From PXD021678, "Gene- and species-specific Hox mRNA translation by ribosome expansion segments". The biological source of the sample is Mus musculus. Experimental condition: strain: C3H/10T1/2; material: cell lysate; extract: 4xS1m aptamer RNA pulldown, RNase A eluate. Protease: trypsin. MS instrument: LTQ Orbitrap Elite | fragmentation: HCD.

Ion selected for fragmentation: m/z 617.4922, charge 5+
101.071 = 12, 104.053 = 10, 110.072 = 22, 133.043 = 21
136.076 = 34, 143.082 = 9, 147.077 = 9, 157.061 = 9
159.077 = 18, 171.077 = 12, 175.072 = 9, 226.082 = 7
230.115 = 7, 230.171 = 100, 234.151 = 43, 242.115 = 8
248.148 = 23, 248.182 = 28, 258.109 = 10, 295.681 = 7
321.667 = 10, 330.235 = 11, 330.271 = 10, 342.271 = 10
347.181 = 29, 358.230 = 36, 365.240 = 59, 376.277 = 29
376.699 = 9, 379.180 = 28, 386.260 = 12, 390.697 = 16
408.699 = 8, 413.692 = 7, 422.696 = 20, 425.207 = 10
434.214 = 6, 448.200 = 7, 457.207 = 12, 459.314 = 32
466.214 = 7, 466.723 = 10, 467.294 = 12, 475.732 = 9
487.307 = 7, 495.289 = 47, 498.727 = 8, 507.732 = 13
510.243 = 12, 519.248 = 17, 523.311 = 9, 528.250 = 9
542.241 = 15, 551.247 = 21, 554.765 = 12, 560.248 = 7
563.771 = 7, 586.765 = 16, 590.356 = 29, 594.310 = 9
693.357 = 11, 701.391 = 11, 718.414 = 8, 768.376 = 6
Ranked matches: none found
Measured neutral mass: 3082.425 Da